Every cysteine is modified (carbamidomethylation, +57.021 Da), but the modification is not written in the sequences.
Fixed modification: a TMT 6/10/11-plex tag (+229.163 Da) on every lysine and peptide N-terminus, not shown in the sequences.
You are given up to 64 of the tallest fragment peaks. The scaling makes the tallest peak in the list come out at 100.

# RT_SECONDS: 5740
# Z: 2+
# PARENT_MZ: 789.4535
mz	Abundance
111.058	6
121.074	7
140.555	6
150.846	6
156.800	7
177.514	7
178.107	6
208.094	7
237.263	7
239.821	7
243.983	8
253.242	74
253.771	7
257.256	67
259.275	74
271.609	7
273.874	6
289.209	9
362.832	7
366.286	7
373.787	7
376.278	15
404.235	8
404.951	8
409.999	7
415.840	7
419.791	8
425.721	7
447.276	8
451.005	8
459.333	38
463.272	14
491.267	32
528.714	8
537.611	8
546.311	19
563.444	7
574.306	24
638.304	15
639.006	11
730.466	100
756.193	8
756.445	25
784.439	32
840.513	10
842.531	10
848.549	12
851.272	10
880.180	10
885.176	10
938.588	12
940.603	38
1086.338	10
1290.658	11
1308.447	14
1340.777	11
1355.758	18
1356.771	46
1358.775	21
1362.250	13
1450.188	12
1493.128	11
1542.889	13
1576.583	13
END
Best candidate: SSSM(+15.99)PLPSGLK (fairly high, 95%)
Chemical formula: C63[13C]8H122N14[15N]2O21S | Mass error: +1.5 ppm | Matched intensity: 27% | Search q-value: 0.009 | Protein match: RRM domain-containing protein (MGAL_10B088761, A0A8B6H7K9) | Taxon: Mytilus galloprovincialis
Matched peaks: 376.278: y1+; 730.466: y5+; 940.603: y7+; 404.235: b2+; 491.267: b3+; 638.304: b4+; 574.306: b4-CH4SO+; 784.439: b6-CH4SO+; 289.209: a1+; 463.272: a3+

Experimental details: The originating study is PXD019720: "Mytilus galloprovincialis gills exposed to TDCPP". The sample was prepared from Mytilus galloprovincialis. The digesting enzyme was trypsin. The data come from LTQ Orbitrap Elite.